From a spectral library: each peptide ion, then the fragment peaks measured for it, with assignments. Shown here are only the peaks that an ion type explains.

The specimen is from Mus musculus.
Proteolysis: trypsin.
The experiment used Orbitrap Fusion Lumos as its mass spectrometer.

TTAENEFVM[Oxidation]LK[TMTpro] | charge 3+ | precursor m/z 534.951
120.080 : 349 <imm(F)>
173.092 : 44 <internal-TA>
175.107 : 125 <a2>
185.092 : 125 <b2-H2O>
201.087 : 57 <internal-AE>
203.102 : 78 <b2>
226.082 : 57 <internal-EN-H2O>
244.092 : 127 <internal-EN>
247.110 : 32 <internal-VM[Oxidation]>
256.129 : 63 <b3-H2O>
305.214 : 163 <intact tag>
315.129 : 44 <internal-AEN>
355.123 : 46 <internal-ENE-H2O>
373.133 : 42 <internal-ENE>
391.161 : 81 <internal-NEF>
416.175 : 31 <internal-TAEN>
444.171 : 52 <internal-AENE>
451.319 : 1000 <y1>
517.224 : 30 <b5>
564.403 : 497 <y2>
628.256 : 49 <b6-H2O>
629.243 : 29 <b6-NH3>
646.267 : 111 <b6>
647.440 : 230 <y3-CH4SO>
711.438 : 141 <y3>
746.508 : 87 <y4-CH4SO>
775.325 : 30 <b7-H2O>
793.334 : 41 <b7>
893.576 : 30 <y5-CH4SO>
Probability correct: 99%

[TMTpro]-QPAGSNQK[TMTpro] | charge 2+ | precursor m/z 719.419
141.102 : 31 <internal-PA-CO>
169.097 : 27 <internal-PA>
226.118 : 27 <internal-PAG>
305.214 : 371 <intact tag>
405.278 : 423 <a1>
433.273 : 1000 <b1>
451.320 : 270 <y1>
503.286 : 30 <y7^2+>
530.326 : 48 <b2>
555.252 : 53 <internal-PAGSNQ>
562.351 : 44 <y2-NH3>
573.368 : 44 <a3>
579.378 : 109 <y2>
601.362 : 83 <b3>
658.384 : 52 <b4>
693.420 : 89 <y3>
710.902 : 27 <precursor-NH3^2+>
745.415 : 31 <b5>
780.453 : 79 <y4>
837.474 : 170 <y5>
859.458 : 47 <b6>
908.510 : 62 <y6>
987.511 : 34 <b7>
988.537 : 62 <y7-NH3>
1005.563 : 648 <y7>
1437.834 : 213 <precursor>
Probability correct: 99%

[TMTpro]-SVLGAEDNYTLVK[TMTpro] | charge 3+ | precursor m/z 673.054
136.075 : 325 <imm(Y)>
201.087 : 45 <internal-AE>
230.077 : 65 <internal-DN>
258.108 : 53 <internal-GAE>
305.214 : 205 <intact tag>
373.135 : 47 <internal-GAED>
392.246 : 142 <b1>
451.319 : 1000 <y1>
463.319 : 52 <a2>
473.304 : 52 <b2-H2O>
491.314 : 336 <b2>
550.388 : 658 <y2>
576.403 : 48 <a3>
604.398 : 377 <b3>
661.420 : 513 <b4>
663.472 : 247 <y3>
704.462 : 53 <a5>
732.457 : 426 <b5>
764.519 : 202 <y4>
861.498 : 207 <b6>
976.525 : 232 <b7>
1090.568 : 229 <b8>
Probability correct: 99%

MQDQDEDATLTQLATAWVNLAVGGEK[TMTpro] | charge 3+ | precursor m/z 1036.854
159.091 : 385 <imm(W)>
200.139 : 63 <internal-NL-CO>
214.118 : 68 <internal-VN>
228.134 : 109 <internal-NL>
230.113 : 108 <internal-TQ>
242.149 : 54 <internal-QL>
244.092 : 145 <internal-QD>
258.123 : 82 <internal-AW>
260.106 : 164 <b2>
299.171 : 74 <internal-NLA>
305.214 : 149 <intact tag>
325.186 : 48 <internal-LTQ-H2O>
327.202 : 56 <internal-VNL>
343.197 : 77 <internal-LTQ>
359.171 : 58 <internal-TAW>
375.133 : 93 <b3>
400.197 : 76 <internal-WVN>
451.319 : 500 <y1>
488.161 : 64 <internal-DQDE>
503.191 : 50 <b4>
580.362 : 118 <y2>
618.218 : 81 <b5>
619.374 : 57 <y3-H2O>
637.383 : 365 <y3>
694.405 : 1000 <y4>
793.473 : 435 <y5>
862.287 : 84 <b7>
864.510 : 298 <y6>
933.325 : 97 <b8>
977.593 : 60 <y7>
1016.360 : 144 <b9-H2O>
1034.371 : 106 <b9>
1091.636 : 157 <y8>
1129.442 : 144 <b10-H2O>
1147.456 : 52 <b10>
1190.707 : 52 <y9>
1230.493 : 150 <b11-H2O>
1489.645 : 100 <b13>
Probability correct: 99%